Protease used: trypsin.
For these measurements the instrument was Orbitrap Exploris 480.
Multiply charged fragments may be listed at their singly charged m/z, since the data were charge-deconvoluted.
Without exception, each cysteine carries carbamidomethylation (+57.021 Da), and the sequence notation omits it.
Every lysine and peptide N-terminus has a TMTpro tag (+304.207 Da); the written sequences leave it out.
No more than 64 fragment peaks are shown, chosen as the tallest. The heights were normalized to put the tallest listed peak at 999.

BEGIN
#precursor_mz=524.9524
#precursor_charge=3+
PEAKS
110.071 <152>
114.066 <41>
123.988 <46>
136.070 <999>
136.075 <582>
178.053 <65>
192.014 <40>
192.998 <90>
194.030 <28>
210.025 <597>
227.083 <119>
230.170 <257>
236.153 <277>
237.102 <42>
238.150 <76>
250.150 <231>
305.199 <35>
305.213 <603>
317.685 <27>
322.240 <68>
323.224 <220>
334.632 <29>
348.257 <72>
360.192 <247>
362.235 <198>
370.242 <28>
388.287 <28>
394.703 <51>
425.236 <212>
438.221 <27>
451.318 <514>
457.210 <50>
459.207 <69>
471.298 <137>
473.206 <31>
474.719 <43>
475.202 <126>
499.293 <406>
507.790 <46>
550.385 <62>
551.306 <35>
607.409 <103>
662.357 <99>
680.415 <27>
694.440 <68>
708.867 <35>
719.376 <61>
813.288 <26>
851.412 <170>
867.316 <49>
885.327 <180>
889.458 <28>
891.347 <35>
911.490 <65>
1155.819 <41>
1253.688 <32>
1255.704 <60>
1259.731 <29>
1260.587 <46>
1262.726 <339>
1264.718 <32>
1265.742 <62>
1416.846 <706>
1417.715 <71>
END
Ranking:
1. GHYGCSGVK [very high]
Chemical formula: C56[13C]14H111N15[15N]4O19S
Precursor mass error: -1.4 ppm
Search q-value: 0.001
Observed mass: 1571.835 Da
Specificity: one end was not made by the enzyme
Residues the ladder does not order: none
Ions assigned: 451.32 is y1 +K | 550.39 is y2 +V | 607.41 is y3 +G | 694.44 is y4 +S | 911.49 is y6 +GC | 362.24 is b1 +G | 499.29 is b2 +H | 250.15 is b2^2+ | 662.36 is b3 +Y | 719.38 is b4 +G | 360.19 is b4^2+ | 474.72 is b6-18^2+ | 471.30 is a2 | 110.07 is immonium H | 136.08 is immonium Y | 305.21 is cleaved tag